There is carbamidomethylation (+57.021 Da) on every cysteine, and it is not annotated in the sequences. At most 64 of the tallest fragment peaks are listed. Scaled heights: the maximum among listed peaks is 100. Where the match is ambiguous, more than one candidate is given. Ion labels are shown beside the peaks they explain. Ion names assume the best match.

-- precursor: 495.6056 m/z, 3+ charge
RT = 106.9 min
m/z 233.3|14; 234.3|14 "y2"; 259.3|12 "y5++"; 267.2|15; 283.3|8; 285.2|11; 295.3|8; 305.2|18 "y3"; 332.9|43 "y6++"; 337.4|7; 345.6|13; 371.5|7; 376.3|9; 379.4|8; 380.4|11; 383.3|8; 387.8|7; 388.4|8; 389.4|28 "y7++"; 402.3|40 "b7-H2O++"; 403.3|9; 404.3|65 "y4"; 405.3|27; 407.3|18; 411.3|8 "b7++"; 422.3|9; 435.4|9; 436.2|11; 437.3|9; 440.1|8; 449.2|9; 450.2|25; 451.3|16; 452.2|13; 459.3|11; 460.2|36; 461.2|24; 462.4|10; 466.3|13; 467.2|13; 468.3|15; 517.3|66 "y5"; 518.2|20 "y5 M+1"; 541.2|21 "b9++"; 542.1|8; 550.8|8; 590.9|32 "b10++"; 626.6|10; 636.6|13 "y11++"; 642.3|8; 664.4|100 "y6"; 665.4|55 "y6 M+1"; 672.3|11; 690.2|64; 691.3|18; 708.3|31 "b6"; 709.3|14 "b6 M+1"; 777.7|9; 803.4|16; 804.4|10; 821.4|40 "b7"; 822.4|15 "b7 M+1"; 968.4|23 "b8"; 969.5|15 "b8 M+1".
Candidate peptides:
1) VNYETTLFIVASK - near certain
PTMs: none
Theoretical neutral mass: 1483.7922 Da
Precursor mass error: +1.8 ppm
Matched intensity: 54%
Observed mass: 1483.795 Da
Residues the ladder does not order: V1-N2, Y3-T6, S12-K13

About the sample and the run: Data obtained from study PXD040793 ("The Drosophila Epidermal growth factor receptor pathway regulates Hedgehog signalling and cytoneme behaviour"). The biological source of the sample is Drosophila melanogaster. Sample details: material: whole larvae; genotype: act-Gal4, Gal80ts > UAS-Ihog-RFP; treatment: RFP-Trap pull-down of Ihog-RFP; time: 18 h transgene expression; extract: RFP-Trap immunoprecipitate. Digest: trypsin. Precursors were fragmented using CID; instrument: LTQ Orbitrap Velos. Fragments were measured at unit resolution, so match them within 0.5 m/z.